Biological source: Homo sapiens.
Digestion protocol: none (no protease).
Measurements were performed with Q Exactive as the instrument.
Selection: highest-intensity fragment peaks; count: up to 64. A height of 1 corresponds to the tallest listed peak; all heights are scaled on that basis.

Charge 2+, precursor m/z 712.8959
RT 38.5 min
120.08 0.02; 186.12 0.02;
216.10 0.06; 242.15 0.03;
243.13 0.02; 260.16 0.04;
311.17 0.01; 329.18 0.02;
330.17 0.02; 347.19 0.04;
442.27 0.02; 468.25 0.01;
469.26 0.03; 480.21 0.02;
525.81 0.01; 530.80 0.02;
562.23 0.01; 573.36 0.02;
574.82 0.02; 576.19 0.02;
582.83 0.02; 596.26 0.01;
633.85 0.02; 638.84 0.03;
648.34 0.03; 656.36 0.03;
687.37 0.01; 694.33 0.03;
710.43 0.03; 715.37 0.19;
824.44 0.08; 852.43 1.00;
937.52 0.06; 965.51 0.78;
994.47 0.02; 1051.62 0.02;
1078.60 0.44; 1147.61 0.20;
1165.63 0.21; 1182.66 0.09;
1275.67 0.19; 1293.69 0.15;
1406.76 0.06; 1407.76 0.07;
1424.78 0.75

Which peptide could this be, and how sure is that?
SPRSSTVHILSQL
Chance of being right: 0.99

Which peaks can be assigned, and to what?
260.16 y2
347.19 y3
573.36 y5
710.43 y6
715.37 b7
852.43 b8
965.51 b9
1078.60 b10
1165.63 b11
1293.69 b12
242.15 y2-H2O
243.13 y2-NH3
329.18 y3-H2O
330.17 y3-NH3
442.27 y4-H2O
530.80 b10-H2O^2
1147.61 b11-H2O
1275.67 b12-H2O
638.84 b12-NH3^2
824.44 a8
937.52 a9
1424.78 precursor
216.10 internal-SQ

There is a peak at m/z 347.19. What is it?
Ion y3 is the peak at m/z 347.19: the last 3 residues (SQL), charge 1+.

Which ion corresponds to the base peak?
For m/z 852.43, the assignment is b8: the first 8 residues (SPRSSTVH), charge 1+.